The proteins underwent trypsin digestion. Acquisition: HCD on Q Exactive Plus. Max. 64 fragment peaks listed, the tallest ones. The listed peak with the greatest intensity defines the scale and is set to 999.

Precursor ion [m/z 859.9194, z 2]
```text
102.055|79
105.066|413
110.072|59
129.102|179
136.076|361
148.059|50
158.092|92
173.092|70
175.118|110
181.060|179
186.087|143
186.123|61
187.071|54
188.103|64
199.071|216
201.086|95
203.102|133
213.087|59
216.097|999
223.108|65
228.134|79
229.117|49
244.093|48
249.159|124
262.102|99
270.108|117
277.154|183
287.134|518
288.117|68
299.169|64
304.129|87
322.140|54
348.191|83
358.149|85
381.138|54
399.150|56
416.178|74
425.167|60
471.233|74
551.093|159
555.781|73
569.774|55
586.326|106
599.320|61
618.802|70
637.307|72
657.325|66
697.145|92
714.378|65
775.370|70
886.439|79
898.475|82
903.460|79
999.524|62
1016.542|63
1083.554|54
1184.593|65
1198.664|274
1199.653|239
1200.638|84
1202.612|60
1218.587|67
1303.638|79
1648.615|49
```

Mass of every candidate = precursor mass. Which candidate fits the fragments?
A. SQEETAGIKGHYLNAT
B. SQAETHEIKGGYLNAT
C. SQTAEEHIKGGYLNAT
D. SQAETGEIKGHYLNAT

D fits best.

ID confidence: high, 99%
Fragment matches: y7+ at 775.370; y8+ at 903.460; y9+ at 1016.542; y11+ at 1202.612; b2+ at 216.097; b3+ at 287.134; b4+ at 416.178; b11++ at 569.774; y1-H2O+ at 102.055; y2-H2O+ at 173.092; y3-NH3+ at 288.117; y8-NH3+ at 886.439; y9-NH3+ at 999.524; y11-H2O+ at 1184.593; b2-NH3+ at 199.071; b3-NH3+ at 270.108; b4-NH3+ at 399.150; a2+ at 188.103; int NA-CO at 158.092; int NA at 186.087; int KG at 186.123; int GE at 187.071; int AE at 201.086; int LN at 228.134; int YL-CO at 249.159; int YL at 277.154; int LNA at 299.169; int GHY at 358.149; int GHYL at 471.233; imm H at 110.072; imm Y at 136.076